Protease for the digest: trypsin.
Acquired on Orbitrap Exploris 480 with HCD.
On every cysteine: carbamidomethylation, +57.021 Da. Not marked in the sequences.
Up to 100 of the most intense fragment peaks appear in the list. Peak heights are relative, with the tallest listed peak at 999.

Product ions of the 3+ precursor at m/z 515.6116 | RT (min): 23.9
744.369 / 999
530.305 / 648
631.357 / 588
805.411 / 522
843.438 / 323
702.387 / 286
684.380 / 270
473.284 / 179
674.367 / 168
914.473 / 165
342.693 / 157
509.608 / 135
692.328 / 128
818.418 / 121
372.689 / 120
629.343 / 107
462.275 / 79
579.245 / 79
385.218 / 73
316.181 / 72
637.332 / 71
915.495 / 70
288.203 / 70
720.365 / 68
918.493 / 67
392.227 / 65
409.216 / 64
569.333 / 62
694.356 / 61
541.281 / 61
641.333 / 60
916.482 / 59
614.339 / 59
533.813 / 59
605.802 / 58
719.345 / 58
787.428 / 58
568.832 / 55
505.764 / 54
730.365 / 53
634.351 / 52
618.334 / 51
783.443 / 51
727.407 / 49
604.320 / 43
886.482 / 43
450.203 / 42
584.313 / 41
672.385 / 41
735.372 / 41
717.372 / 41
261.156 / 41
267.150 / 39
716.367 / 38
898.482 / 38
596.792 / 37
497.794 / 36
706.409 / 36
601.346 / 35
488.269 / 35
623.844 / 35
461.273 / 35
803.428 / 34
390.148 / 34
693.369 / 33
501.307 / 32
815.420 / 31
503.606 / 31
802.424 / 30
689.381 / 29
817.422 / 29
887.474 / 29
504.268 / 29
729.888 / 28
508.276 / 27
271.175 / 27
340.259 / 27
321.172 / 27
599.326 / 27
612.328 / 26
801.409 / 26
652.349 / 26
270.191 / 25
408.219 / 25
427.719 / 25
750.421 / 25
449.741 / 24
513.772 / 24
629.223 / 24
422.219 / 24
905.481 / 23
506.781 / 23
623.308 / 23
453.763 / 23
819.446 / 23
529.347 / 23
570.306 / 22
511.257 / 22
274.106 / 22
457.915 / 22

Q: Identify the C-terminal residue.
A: R, arginine.

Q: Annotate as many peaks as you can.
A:
y2: 288.20
y4: 473.28
y5: 530.31
y6: 631.36
y6(2+): 316.18
y7: 702.39
y9: 916.48
y13(2+): 716.37
b2: 270.19
b3: 385.22
b5: 629.34
b6: 744.37
b6(2+): 372.69
b7: 843.44
b7(2+): 422.22
b8: 914.47
y2-NH3: 271.18
y7-H2O: 684.38
y7-H2O(2+): 342.69
y8-H2O: 783.44
y8-H2O(2+): 392.23
y9-H2O: 898.48
y9-H2O(2+): 449.74
y10-NH3(2+): 506.78
a5: 601.35
a8: 886.48
precursor-H2O(3+): 509.61

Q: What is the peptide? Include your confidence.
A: LRDMIDVATGGQLR
Chance of being right: 99%
Probably mixed in: IILIEGMDK (2+), giving b3 340.26, y4 450.20, y5 579.25, y6 692.33, y7 805.41, y8 918.49